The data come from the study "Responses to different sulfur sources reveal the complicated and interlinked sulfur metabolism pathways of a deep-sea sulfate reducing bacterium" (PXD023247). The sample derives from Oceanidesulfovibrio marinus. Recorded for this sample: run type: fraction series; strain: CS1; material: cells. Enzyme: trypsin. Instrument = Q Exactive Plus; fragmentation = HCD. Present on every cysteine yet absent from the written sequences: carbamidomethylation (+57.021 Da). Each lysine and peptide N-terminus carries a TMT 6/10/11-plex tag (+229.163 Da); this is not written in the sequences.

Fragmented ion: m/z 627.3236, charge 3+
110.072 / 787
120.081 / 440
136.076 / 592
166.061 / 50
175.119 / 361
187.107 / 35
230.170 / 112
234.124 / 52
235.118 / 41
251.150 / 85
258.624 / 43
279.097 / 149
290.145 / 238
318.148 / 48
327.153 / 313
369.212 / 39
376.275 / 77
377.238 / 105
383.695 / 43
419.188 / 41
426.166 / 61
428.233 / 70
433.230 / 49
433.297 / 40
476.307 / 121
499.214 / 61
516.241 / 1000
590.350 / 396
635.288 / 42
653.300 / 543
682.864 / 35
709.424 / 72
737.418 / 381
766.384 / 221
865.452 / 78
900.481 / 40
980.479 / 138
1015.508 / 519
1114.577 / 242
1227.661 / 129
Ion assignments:
516.241: y4
110.072: imm(H)
136.076: imm(Y)
653.300: y5
1015.508: b6
120.081: imm(F)
590.350: b3
737.418: b4
175.119: y1
327.153: y5++
1114.577: b7
290.145: y2
766.384: y6
279.097: internal YD
980.479: y8
1227.661: b8
476.307: b2
230.170: tag ion
377.238: b1
251.150: internal IH
865.452: y7
709.424: a4
499.214: y4-NH3
426.166: internal FYD
433.230: y7++
318.148: y5-H2O++
383.695: y6++
258.624: y4++
635.288: y5-H2O
419.188: y3
235.118: internal HP
900.481: b5
682.864: b9++
Hits:
#1 FVNFYDVIHPEDR, probability 99%
PTMs: only the fixed ones
Theoretical neutral mass: 1878.9467 Da
Error: +1.2 ppm
Intensity explained: 95%
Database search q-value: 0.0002
Precursor neutral mass: 1878.949 Da
Order taken from the database: none